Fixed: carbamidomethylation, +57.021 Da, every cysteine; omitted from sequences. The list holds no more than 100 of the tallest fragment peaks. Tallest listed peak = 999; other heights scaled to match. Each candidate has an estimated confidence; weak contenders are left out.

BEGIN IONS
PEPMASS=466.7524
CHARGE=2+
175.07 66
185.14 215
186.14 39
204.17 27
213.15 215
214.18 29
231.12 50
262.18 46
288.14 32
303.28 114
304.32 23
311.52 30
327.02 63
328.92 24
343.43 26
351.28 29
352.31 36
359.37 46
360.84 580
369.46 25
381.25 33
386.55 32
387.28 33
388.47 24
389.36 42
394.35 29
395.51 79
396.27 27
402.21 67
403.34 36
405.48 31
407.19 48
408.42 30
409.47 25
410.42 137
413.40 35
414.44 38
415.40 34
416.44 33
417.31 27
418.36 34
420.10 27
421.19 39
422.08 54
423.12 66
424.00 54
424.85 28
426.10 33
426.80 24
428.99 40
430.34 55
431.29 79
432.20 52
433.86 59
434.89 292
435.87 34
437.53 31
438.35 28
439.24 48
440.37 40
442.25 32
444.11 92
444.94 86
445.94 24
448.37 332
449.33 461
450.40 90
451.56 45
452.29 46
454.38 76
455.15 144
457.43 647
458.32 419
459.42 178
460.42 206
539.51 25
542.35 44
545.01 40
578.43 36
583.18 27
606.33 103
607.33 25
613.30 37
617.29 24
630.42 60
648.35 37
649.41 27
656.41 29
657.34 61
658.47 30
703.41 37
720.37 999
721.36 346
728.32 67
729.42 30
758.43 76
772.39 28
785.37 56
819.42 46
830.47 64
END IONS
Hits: {"IVNM(+15.99)GVQR": 0.99}
Modified residues: oxidation on M4; Molecular formula: C38H69N13O12S; Matched intensity: 42%; Bonds covered: 6 of 7; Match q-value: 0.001; Measured neutral mass: 931.490 Da; Order not shown by the fragments: M4-G5
Annotation: {"y6": 720.37, "p-H2O^2+": 457.43, "y6^2+": 360.84, "y6 isotope": 721.36, "a2": 185.14, "b2": 213.15, "y7^2+": 410.42, "y2": 303.28, "y5": 606.33, "b7": 758.43, "y3": 402.21, "y1": 175.07, "b6": 630.42, "y7": 819.42, "b6-NH3": 613.30, "y4-NH3": 442.25, "y5 isotope": 607.33}

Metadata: Organism of origin: Magallana gigas. Sample conditions: material: gill mitochondria; extract: phosphoprotein-enriched mitochondrial proteins. The enzyme used for digestion was trypsin. Fragment tolerance: 0.5 m/z.